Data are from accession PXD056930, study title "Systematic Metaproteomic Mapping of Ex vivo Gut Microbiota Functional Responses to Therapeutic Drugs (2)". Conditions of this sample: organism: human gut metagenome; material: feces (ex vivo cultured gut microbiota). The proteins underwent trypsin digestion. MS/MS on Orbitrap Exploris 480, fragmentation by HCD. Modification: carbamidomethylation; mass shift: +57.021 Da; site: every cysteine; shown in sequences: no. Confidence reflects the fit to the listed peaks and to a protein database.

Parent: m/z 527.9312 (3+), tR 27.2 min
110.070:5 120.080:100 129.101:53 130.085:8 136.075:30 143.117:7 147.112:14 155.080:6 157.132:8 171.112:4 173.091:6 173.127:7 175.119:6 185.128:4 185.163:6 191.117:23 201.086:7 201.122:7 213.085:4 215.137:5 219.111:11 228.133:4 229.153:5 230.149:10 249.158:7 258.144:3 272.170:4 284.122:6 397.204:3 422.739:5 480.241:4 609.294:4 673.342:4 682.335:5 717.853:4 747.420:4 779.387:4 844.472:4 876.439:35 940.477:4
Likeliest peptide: FAEETKPGLEGFEK
Estimated probability: 0.99
Modified residues: none; Theoretical neutral mass: 1580.7722 Da; Mass error: -0.3 ppm; Explained intensity: 70%
Assignments: y1 = 147.112, y4 = 480.241, y7 = 779.387, y8 = 876.439, y12(2+) = 682.335, y13(2+) = 717.853, b2 = 219.111, y1-H2O = 129.101, y1-NH3 = 130.085, y2-H2O = 258.144, a2 = 191.117, internal GL-CO = 143.117, internal PG = 155.080, internal GL = 171.112, internal AE-CO = 173.091, internal AE = 201.086, internal TK = 230.149, internal PGLE = 397.204, imm(F) = 120.080